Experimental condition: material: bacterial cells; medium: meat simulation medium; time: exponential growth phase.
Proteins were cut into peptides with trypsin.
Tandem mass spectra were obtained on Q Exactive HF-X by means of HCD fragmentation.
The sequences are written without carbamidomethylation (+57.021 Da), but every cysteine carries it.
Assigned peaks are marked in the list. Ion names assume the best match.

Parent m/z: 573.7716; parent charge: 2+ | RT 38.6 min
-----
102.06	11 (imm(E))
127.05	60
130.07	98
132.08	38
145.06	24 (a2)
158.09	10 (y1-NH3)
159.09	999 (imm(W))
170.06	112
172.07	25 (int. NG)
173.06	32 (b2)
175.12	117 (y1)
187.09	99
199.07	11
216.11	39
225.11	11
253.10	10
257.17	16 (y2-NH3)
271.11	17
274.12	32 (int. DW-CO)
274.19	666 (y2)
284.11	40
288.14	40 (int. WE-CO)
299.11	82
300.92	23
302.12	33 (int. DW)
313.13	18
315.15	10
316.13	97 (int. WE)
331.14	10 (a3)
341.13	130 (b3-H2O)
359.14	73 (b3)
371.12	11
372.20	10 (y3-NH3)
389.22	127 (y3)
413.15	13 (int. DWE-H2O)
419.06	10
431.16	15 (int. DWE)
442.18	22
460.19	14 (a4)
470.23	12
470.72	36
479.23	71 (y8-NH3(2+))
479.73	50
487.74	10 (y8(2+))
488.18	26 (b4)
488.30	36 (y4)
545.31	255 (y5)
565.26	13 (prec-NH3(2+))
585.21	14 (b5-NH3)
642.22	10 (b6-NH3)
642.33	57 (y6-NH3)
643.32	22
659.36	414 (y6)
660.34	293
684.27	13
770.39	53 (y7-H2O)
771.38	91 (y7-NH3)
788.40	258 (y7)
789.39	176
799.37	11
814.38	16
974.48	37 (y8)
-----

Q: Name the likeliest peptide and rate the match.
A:
1) GDWENGVDVR | very strong

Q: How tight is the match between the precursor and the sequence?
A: The calculated m/z is 573.7624, so the error is +16.1 ppm.